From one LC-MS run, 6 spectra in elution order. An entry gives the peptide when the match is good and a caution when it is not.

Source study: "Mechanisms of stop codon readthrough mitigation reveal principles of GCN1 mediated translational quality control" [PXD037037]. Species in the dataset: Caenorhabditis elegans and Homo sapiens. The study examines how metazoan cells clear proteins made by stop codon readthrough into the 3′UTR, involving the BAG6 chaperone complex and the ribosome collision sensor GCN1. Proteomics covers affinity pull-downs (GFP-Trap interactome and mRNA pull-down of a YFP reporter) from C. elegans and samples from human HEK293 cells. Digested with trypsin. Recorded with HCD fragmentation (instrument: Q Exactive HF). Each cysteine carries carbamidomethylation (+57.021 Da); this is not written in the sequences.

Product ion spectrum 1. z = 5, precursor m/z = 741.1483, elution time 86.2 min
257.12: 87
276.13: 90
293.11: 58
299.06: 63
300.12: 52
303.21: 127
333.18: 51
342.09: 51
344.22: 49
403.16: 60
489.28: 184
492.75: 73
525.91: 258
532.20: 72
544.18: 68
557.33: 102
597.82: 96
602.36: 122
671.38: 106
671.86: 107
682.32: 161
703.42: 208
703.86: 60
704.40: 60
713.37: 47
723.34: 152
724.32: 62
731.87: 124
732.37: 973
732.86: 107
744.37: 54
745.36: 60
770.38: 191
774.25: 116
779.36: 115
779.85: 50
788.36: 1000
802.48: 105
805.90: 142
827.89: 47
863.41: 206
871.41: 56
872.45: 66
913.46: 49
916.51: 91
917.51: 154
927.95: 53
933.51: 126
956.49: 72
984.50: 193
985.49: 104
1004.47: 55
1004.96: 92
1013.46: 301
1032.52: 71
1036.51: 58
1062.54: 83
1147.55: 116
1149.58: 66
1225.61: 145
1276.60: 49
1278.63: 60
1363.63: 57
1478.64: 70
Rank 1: APATQQHHLPITEDADQDGVPDSEDDDVTLADRK picked at isotope +2 99%
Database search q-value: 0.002
Identified fragments: [(257.12, "int QQ"), (300.12, "int PDS"), (303.21, "y2"), (489.28, "y4"), (492.75, "b9++"), (525.91, "y14+++"), (544.18, "int PDSED"), (597.82, "b11++"), (602.36, "y5"), (682.32, "y12++"), (703.42, "y6"), (703.86, "b13-H2O++"), (770.38, "b14++"), (779.36, "y14-H2O++"), (779.85, "y14-NH3++"), (788.36, "y14++"), (802.48, "y7"), (805.90, "b15++"), (863.41, "b16++"), (871.41, "b8"), (917.51, "y8"), (984.50, "b9"), (1004.47, "b19-H2O++"), (1004.96, "b19-NH3++"), (1013.46, "b19++"), (1032.52, "y9"), (1147.55, "y10"), (1276.60, "y11"), (1363.63, "y12"), (1478.64, "y13")]

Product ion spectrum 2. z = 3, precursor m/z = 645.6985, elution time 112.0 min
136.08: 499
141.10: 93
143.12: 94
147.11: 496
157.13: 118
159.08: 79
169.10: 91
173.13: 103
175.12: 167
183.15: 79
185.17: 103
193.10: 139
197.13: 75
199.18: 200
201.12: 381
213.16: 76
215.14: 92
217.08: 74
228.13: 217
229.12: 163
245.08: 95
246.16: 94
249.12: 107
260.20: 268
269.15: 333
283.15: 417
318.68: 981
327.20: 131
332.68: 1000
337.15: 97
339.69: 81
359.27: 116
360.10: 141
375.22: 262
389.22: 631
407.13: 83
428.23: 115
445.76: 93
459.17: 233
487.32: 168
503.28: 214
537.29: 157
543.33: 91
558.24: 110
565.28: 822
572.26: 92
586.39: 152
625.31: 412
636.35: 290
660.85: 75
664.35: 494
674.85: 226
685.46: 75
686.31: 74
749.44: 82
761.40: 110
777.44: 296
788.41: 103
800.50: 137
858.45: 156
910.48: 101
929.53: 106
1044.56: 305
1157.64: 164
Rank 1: VGRDHVLIDEDVVQVIK picked at isotope +1 99%
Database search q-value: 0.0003
Identified fragments: [(147.11, "y1"), (185.17, "int VL-CO"), (201.12, "int ID-CO"), (213.16, "int VL"), (217.08, "int DE-CO"), (228.13, "int VQ"), (229.12, "int ID"), (245.08, "int DE"), (260.20, "y2"), (283.15, "b5++"), (327.20, "int VVQ"), (332.68, "b6++"), (359.27, "y3"), (360.10, "int DED"), (389.22, "b7++"), (428.23, "b4"), (445.76, "b8++"), (459.17, "int DEDV"), (487.32, "y4"), (503.28, "b9++"), (537.29, "a5"), (565.28, "b5"), (586.39, "y5"), (625.31, "b11++"), (636.35, "a6"), (664.35, "b6"), (674.85, "b12++"), (685.46, "y6"), (749.44, "a7"), (777.44, "b7"), (788.41, "b14++"), (800.50, "y7"), (929.53, "y8"), (1044.56, "y9"), (1157.64, "y10")]

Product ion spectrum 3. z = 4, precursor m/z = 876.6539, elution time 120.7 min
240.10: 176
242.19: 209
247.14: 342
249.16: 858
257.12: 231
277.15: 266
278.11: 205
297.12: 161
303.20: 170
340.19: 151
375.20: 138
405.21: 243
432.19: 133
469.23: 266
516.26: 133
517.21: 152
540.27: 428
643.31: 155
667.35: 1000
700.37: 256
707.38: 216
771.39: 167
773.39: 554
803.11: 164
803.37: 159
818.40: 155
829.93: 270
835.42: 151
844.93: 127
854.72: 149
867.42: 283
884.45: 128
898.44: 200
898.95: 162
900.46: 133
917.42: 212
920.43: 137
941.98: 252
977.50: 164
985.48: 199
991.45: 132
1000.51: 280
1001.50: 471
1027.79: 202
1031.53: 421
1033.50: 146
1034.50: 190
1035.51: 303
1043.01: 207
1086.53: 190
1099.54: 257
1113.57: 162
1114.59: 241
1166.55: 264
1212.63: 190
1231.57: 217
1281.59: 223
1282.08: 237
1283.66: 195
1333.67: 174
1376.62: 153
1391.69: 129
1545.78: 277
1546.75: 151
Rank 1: YIQQGYGMTECSMASHLPDLRNDQPYGSVGK picked at isotope +1 99%
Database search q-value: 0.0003
Identified fragments: [(249.16, "a2"), (257.12, "int QQ"), (277.15, "b2"), (278.11, "int GYG"), (303.20, "y3"), (405.21, "b3"), (667.35, "y12++"), (707.38, "y7"), (773.39, "y14++"), (818.40, "y8-NH3"), (829.93, "y15++"), (835.42, "y8"), (854.72, "y23+++"), (917.42, "y25+++"), (941.98, "y17++"), (977.50, "y18++"), (1034.50, "y19-NH3++"), (1043.01, "y19++"), (1086.53, "y20++"), (1166.55, "y21++"), (1281.59, "y23++"), (1333.67, "y12"), (1545.78, "y14")]

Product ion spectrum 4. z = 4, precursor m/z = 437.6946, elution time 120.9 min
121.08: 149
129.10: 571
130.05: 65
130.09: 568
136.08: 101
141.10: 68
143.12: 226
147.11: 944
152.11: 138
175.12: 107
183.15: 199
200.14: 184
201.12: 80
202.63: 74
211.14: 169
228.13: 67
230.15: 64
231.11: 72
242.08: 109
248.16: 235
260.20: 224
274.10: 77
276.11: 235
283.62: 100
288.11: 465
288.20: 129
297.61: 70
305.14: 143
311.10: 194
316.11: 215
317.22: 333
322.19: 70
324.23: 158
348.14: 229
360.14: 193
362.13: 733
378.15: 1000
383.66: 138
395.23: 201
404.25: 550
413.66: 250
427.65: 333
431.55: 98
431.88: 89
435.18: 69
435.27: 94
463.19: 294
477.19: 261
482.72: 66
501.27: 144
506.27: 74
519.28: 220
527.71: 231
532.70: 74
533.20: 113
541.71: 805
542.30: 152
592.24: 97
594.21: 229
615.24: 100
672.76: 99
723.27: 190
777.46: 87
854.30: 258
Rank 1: NIQAEEMVEFDSGIK with a calcium ion in place of two protons (+37.947 Da) (unlocalised) 90%
Identified fragments: [(129.10, "y1-H2O"), (130.09, "y1-NH3"), (147.11, "y1"), (200.14, "a2"), (202.63, "y4++"), (228.13, "b2"), (260.20, "y2"), (317.22, "y3"), (404.25, "y4"), (501.27, "y5-H2O"), (519.28, "y5"), (594.21, "b5"), (723.27, "b6"), (854.30, "b7")]

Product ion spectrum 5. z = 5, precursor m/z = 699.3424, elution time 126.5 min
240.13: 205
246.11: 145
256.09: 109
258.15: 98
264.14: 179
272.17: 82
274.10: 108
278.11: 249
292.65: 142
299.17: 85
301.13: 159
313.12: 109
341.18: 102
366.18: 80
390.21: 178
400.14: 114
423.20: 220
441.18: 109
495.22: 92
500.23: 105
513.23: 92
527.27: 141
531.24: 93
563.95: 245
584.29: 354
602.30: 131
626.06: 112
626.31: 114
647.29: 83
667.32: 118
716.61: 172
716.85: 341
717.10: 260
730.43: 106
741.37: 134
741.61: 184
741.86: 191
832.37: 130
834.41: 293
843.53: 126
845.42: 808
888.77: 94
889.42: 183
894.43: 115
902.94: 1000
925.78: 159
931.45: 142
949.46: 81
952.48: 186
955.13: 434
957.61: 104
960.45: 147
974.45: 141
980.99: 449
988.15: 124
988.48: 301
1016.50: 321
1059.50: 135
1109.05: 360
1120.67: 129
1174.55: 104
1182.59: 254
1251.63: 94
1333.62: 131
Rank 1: VVSGAYDFMVKVWDPETETCLHTLQGHTNR picked at isotope +2 40%
Identified fragments: [(264.14, "y4++"), (292.65, "y5++"), (390.21, "y3"), (527.27, "y4"), (584.29, "y5"), (741.86, "b13++"), (834.41, "y14++"), (889.42, "b23+++"), (1333.62, "b23++")]

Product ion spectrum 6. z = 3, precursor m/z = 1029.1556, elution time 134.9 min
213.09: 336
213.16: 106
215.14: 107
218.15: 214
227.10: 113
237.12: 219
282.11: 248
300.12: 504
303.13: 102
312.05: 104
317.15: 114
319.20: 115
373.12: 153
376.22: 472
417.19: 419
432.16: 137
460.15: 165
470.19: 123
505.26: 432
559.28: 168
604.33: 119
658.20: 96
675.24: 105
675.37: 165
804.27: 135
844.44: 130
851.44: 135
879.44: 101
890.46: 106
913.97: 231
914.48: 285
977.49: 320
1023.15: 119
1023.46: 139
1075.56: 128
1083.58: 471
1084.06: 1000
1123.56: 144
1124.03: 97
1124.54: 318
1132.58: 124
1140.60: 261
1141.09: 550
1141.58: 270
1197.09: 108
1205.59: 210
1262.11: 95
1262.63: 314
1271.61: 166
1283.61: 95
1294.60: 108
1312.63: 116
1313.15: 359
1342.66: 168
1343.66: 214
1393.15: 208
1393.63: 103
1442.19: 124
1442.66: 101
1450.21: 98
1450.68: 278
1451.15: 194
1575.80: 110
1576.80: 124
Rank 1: SPDCTNENPLETRN[+0.9840]IAFFSTNAVEGTAK picked at isotope +1 80%; alternatively SPDCTNEN[+0.9840]PLETRNIAFFSTNAVEGTAK picked at isotope +1 10%
Identified fragments (best match): [(213.09, "int PD"), (218.15, "y2"), (282.11, "b3-H2O"), (300.12, "b3"), (303.13, "int STN"), (319.20, "y3"), (373.12, "int PDC"), (376.22, "y4"), (432.16, "a4"), (460.15, "b4"), (505.26, "y5"), (604.33, "y6"), (658.20, "b6-NH3"), (675.24, "b6"), (675.37, "y7"), (804.27, "b7"), (890.46, "y9"), (914.48, "y17++"), (977.49, "y10"), (1023.15, "p-NH3+++"), (1084.06, "y20++"), (1124.54, "y11"), (1132.58, "y21-NH3++"), (1141.09, "y21++"), (1197.09, "y22-NH3++"), (1205.59, "y22++"), (1262.63, "y23++"), (1271.61, "y12"), (1313.15, "y24++"), (1342.66, "y13"), (1343.66, "y13 isotope"), (1393.15, "y25++"), (1442.19, "y26-NH3++"), (1450.68, "y26++")]